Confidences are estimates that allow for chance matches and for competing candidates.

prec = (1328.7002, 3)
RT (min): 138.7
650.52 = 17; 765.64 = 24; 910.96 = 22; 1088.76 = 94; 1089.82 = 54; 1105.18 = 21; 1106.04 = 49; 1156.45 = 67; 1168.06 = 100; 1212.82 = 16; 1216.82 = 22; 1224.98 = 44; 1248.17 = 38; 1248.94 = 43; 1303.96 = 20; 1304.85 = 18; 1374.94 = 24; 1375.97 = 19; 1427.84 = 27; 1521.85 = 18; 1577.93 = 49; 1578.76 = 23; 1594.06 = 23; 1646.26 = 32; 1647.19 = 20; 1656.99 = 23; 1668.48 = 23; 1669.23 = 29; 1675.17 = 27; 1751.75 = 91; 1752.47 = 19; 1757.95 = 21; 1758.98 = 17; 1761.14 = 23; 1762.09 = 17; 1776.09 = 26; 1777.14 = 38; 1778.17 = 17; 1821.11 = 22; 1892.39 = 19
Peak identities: 650.52 is y6, 765.64 is y7, 1088.76 is y10, 1216.82 is y11, 1303.96 is y12, 1374.94 is y13, 1521.85 is y14, 910.96 is y18++, 1105.18 is y21++, 1646.26 is y31++, 1168.06 is y33+++, 1248.17 is y36+++, 1776.09 is b17, 1761.14 is b34++, 1656.99 is b16-H2O, 1089.82 is y10 iso1, 1304.85 is y12 iso1, 1375.97 is y13 iso1
Putative IDs:
1. LEAGLPLHGQDLTESITPYEGGIAFASKPLIDADFIGK: highly likely, 90%
Modifications: none | Share of listed intensity explained: 46% | Cleavages seen: 13 of 37 | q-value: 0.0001 | Observed mass: 3983.079 Da

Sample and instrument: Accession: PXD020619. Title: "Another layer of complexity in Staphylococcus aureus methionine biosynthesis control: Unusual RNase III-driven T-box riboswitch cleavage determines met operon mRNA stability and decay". The sample under study is from Staphylococcus aureus subsp. aureus str. Newman. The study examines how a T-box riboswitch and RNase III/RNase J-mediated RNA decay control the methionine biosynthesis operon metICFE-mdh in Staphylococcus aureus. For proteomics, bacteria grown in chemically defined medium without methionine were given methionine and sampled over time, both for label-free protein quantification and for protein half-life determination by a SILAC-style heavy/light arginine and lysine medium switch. The enzyme used for digestion was trypsin. The fragments were produced by CID. MS2 resolution: low (0.5 m/z tolerance).